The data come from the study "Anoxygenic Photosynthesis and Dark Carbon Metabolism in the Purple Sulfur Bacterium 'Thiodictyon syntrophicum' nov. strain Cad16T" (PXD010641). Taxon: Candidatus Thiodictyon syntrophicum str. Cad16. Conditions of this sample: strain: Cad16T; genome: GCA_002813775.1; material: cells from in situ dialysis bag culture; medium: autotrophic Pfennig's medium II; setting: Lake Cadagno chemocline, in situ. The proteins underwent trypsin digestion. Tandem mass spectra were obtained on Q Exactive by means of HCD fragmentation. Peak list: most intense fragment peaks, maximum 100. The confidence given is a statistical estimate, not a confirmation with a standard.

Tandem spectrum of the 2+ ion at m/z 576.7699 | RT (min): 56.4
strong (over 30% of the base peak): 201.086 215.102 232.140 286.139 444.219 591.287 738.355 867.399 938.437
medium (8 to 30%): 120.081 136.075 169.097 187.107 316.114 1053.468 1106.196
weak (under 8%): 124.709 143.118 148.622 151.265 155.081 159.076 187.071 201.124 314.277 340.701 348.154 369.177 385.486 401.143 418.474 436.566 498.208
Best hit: VDAEFFPDGR (0.99)
Molecular formula: C52H73N13O17
Precursor mass error: +0.4 ppm
Bond coverage: 7 of 9
Species: Candidatus Thiodictyon
Observed mass: 1151.525 Da
Peak assignments: 444.219: y(4), 738.355: y(6), 232.140: y(2), 215.102: b(2), 591.287: y(5), 938.437: y(8), 867.399: y(7), 201.086: internal-AE, 286.139: b(3), 316.114: internal-DAE, 187.107: a(2), 1053.468: y(9), 120.081: immonium F, 348.154: internal-AEF, 187.071: internal-DA, 159.076: internal-DA-CO